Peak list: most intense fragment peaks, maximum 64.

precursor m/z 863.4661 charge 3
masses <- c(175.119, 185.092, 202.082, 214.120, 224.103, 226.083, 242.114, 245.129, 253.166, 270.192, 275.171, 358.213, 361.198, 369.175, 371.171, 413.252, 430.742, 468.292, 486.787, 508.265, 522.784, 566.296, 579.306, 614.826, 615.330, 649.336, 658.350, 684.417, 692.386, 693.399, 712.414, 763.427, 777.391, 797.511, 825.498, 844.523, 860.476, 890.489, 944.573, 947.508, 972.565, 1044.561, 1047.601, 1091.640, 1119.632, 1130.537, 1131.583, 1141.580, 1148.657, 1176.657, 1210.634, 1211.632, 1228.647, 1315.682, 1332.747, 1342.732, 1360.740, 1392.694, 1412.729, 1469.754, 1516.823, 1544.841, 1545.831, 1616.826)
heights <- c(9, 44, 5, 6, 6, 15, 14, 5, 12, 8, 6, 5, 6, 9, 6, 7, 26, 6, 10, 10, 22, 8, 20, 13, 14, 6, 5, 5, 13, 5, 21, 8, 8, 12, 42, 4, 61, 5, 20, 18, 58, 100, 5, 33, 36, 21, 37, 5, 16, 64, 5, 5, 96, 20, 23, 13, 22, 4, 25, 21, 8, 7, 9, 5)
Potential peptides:
* IRPTPFLFFGPSPSPSPALAFWR [high]
Modifications: none
Formula: C128H182N30O28
Share of listed intensity explained: 88%
Bonds covered: 19 of 22
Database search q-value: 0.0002
Neutral mass: 2587.376 Da
Fragment matches:
| m/z | ion |
|---|---|
| 175.119 | y1 |
| 185.092 | internal PS |
| 224.103 | internal GPS-H2O |
| 242.114 | internal GPS |
| 245.129 | internal PF |
| 253.166 | b2-NH3 |
| 270.192 | b2 |
| 358.213 | internal PFL |
| 361.198 | y2 |
| 369.175 | internal PSPS |
| 413.252 | b7++ |
| 430.742 | y7++ |
| 468.292 | b4 |
| 486.787 | b8++ |
| 508.265 | y3 |
| 522.784 | y9++ |
| 566.296 | y10++ |
| 579.306 | y4 |
| 614.826 | y11++ |
| 615.330 | y11++ iso1 |
| 649.336 | y12-H2O++ |
| 684.417 | a6 |
| 692.386 | y5 |
| 712.414 | b6 |
| 763.427 | y6 |
| 825.498 | b7 |
| 860.476 | y7 |
| 944.573 | a8 |
| 947.508 | y8 |
| 972.565 | b8 |
| 1044.561 | y9 |
| 1091.640 | a9 |
| 1119.632 | b9 |
| 1131.583 | y10 |
| 1148.657 | a10 |
| 1176.657 | b10 |
| 1210.634 | y11-H2O |
| 1211.632 | y11-H2O iso1 |
| 1228.647 | y11 |
| 1315.682 | y12 |
| 1332.747 | a12 |
| 1342.732 | b12-H2O |
| 1360.740 | b12 |
| 1412.729 | y13 |
| 1469.754 | y14 |
| 1616.826 | y15 |

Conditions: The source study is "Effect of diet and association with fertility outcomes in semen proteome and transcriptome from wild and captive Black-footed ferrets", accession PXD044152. Sample: Mustela nigripes. Semen from wild and captive black-footed ferrets kept on different diets (wild prairie dog diet, control horsemeat diet, vitamin E supplemented diet, carcass diet) was profiled by proteomics and transcriptomics to explore links between diet, captivity and fertility. For proteomics, semen from animals of the same diet group was pooled because protein amounts were small. Conditions of this sample: material: semen (pooled by diet group); method: C18 nanoLC 60 min, Orbitrap Exploris 480, data-dependent acquisition. Protein digestion was performed with trypsin.